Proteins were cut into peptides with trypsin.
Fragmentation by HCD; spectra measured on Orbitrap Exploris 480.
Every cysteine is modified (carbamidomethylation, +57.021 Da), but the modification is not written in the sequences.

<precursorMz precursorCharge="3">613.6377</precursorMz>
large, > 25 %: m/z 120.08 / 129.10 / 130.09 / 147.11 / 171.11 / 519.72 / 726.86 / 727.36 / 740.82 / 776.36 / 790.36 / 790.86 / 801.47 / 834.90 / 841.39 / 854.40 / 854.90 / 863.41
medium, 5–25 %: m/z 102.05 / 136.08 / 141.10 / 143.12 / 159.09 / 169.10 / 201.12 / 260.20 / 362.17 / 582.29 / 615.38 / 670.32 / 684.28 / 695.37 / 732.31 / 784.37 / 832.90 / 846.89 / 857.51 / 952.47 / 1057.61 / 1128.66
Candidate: IGTDLGLTNDWAANVIK with a calcium ion in place of two protons (+37.947 Da) (unlocalised) 0.90
Measured neutral mass: 1837.891 Da
What each peak is:
y1-H2O: 129.10
y1-NH3: 130.09
a2: 143.12
y1: 147.11
imm W: 159.09
b2: 171.11
y2: 260.20
y6: 615.38
y12++: 670.32
y13++: 726.86
y13++ isotope: 727.36
y14++: 784.37
y7: 801.47
y15++: 834.90
y16-H2O++: 854.40
y16-NH3++: 854.90
y16++: 863.41